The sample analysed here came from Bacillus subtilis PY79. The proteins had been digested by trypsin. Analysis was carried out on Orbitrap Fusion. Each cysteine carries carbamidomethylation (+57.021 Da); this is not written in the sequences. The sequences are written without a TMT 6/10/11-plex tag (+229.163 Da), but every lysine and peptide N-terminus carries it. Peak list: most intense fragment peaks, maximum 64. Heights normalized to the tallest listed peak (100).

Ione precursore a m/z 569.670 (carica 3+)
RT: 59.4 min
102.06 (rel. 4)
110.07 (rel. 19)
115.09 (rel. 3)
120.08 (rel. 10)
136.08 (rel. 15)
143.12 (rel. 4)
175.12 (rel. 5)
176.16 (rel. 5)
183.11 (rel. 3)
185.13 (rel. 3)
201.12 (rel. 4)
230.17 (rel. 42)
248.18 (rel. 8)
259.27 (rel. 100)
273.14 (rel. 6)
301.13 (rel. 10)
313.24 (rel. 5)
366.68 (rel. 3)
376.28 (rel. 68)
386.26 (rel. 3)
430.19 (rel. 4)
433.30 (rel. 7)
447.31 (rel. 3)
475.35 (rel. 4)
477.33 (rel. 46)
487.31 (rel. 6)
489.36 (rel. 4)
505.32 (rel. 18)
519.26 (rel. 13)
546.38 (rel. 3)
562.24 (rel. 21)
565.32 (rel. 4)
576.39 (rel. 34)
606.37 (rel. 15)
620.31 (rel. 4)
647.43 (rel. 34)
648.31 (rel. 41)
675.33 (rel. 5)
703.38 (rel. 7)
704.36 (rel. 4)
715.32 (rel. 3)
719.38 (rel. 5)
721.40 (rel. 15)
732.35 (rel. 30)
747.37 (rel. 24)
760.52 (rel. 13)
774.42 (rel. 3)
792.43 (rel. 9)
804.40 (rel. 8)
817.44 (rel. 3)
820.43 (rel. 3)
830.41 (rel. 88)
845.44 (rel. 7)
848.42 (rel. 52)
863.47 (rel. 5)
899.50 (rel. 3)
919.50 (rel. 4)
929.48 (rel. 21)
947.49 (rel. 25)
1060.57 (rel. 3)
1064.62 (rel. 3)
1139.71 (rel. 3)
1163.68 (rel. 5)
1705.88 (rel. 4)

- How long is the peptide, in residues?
  Residues: 12.

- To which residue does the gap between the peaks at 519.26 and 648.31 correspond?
  The gap equals 129.05 and corresponds to glutamate (E), which has a residue mass of 129.04.

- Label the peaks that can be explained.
  102.06  E immonium
183.11  int(VT-H2O)
185.13  int(IA)
201.12  int(VT)
230.17  intact tag
376.28  y1
477.33  y2
519.26  b3
576.39  y3
620.31  a4
647.43  y4
648.31  b4
719.38  a5
747.37  b5
760.52  y5
820.43  a6
830.41  b6-H2O
848.42  b6
919.50  a7
929.48  b7-H2O
947.49  b7
1060.57  b8

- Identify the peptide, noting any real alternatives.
  #1 SSDEVTVIAVTK 0.99

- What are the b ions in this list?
  b3, b4, b5, b6, b7 and b8.